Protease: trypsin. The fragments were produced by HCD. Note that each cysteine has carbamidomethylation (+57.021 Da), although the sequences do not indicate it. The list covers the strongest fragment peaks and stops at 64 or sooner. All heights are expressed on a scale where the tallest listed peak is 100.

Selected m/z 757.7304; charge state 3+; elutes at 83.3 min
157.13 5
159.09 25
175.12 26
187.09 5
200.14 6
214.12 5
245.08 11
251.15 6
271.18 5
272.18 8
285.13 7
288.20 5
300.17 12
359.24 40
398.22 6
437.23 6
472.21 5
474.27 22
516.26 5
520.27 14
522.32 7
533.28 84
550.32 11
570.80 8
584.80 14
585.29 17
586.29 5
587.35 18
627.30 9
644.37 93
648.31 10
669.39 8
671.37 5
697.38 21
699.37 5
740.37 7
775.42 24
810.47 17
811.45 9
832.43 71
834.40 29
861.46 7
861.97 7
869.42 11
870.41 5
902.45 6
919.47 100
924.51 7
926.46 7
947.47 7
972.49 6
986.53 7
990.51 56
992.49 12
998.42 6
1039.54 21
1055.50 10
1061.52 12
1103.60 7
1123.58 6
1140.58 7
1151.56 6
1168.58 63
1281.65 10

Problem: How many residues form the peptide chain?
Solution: 20 residues.

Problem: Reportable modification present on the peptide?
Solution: None.

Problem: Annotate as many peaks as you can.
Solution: W immonium (159.09), y1+ (175.12), int DE (245.08), int LH (251.15), y2-NH3+ (271.18), a2+ (272.18), int HF (285.13), y2+ (288.20), b2+ (300.17), y3+ (359.24), int LHF (398.22), int WLH (437.23), int LNDE (472.21), y4+ (474.27), b8++ (520.27), a4+ (522.32), b4+ (550.32), b9++ (584.80), b9++ isotope (585.29), y5+ (587.35), y6+ (644.37), a5+ (669.39), b5+ (697.38), b13-NH3++ (740.37), y7+ (775.42), b6+ (810.47), y8+ (832.43), b15-NH3++ (834.40), y9-NH3+ (902.45), y9+ (919.47), b7+ (924.51), y10-H2O+ (972.49), y10+ (990.51), b18++ (992.49), b8+ (1039.54), y11+ (1103.60), a9+ (1140.58), b9-NH3+ (1151.56), b9+ (1168.58), b10+ (1281.65)

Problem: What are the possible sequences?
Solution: IWLHFLNDELASGMGLDALR
ID confidence: probable, 90%

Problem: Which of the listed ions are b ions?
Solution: b2, b4, b5, b6, b7, b8, b9, b10 and b18.